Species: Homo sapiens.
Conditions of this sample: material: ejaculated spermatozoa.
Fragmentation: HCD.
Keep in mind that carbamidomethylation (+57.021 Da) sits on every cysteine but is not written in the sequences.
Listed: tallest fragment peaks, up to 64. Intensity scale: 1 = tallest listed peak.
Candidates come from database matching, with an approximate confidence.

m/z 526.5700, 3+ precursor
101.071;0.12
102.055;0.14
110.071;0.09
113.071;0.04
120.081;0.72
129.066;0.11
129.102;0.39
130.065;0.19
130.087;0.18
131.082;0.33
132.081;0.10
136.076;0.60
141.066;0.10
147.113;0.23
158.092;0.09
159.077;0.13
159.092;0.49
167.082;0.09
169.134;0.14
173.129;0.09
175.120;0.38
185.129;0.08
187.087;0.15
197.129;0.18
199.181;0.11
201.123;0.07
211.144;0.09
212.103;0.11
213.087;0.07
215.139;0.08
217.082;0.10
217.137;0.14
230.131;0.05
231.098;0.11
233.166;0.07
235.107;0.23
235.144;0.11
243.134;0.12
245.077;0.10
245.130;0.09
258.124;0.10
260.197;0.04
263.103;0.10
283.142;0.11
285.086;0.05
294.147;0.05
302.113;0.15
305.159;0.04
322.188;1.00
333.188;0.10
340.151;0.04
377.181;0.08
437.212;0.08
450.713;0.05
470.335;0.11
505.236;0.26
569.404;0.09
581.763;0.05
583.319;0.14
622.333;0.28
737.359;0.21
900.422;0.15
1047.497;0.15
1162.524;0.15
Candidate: ASAWDFYN[Deamidated]GKDFR
Reliability: high, 99%
Share of listed intensity explained: 55% | From protein: Angiotensin-converting enzyme (ACE, P12821) | Residues: 959-971 | Organism: Homo sapiens | Precursor neutral mass: 1576.688 Da | Residues whose order the peaks leave open: A1-S2, A3-W4, G9-K10
Annotation:
imm. F 120.081
a2 131.082
imm. Y 136.076
b2-H2O 141.066
y1-NH3 158.092
b2 159.077
imm. W 159.092
y1 175.120
b3-H2O 212.103
internal AW-CO 230.131
internal DF-CO 235.107
internal AW 258.124
internal DF 263.103
internal WD 302.113
y2-NH3 305.159
y2 322.188
y3 437.212
y7++ 450.713
y9++ 581.763
y5 622.333
y6 737.359
y7 900.422
y8 1047.497
y9 1162.524